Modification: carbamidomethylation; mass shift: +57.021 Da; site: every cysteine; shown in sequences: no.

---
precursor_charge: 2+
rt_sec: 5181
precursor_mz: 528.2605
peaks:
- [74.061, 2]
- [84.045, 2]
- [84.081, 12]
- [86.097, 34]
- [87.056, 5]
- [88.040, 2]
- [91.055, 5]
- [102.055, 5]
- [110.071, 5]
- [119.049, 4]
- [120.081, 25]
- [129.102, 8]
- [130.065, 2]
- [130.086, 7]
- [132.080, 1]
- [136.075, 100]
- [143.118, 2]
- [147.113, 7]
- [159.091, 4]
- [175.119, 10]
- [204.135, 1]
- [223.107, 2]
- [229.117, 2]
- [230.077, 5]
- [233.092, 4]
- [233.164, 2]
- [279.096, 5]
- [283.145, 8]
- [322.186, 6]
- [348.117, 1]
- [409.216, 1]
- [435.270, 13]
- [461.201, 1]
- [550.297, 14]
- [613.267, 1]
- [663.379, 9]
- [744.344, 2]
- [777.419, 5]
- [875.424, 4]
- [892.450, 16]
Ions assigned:
* 175.12 = y1
* 322.19 = y2
* 435.27 = y3
* 550.30 = y4
* 663.38 = y5
* 777.42 = y6
* 892.45 = y7
* 279.10 = b2
* 875.42 = y7-NH3
* 229.12 = internal-LD
* 230.08 = internal-N[+0.9840]N
* 86.10 = Imm-L/I
* 87.06 = Imm-N
* 88.04 = Imm-D
* 120.08 = Imm-F
* 136.08 = Imm-Y
ID: YN[+0.9840]NLDLFR
Match confidence: 0.99
PTMs: deamidation on N2; Calculated mass: 1054.5084 Da; Precursor error: -1.8 ppm; Backbone bonds with an ion: 7 of 7

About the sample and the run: In terms of species, the sample is from Homo sapiens. Sample conditions: strain: K562; treatment: none (nuclear proteome); extract: nuclear extract, FASP digest; method: label-free, SAX fractionation; fraction: SAX pH 4. Protease for the digest: trypsin. Fragmentation by HCD.